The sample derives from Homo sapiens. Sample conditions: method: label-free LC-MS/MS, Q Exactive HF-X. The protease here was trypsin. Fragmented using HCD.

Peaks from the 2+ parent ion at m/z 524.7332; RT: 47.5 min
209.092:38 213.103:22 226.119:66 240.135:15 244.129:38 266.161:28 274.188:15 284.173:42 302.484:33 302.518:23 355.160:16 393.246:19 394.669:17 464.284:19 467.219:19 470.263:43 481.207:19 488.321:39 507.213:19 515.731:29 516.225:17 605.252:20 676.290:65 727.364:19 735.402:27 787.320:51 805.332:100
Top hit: DKEAC[Cysteinyl]VHK (confidence 90%)
Modifications: cysteinylation on C5; Calculated monoisotopic mass: 1047.4478 Da; Mass error: +3.9 ppm; Share of listed intensity explained: 57%; Protein match: Serotransferrin (TF, P02787); Protein positions: 611-618; Order not shown by the fragments: C5-V6, H7-K8
Assignments:
805.332	y6+
226.119	b2-H2O+
676.290	y5+
787.320	y6-H2O+
284.173	y2+
244.129	b2+
515.731	precursor-H2O++
266.161	y2-H2O+
605.252	y4+
467.219	y7++
516.225	precursor-NH3++
355.160	b3-H2O+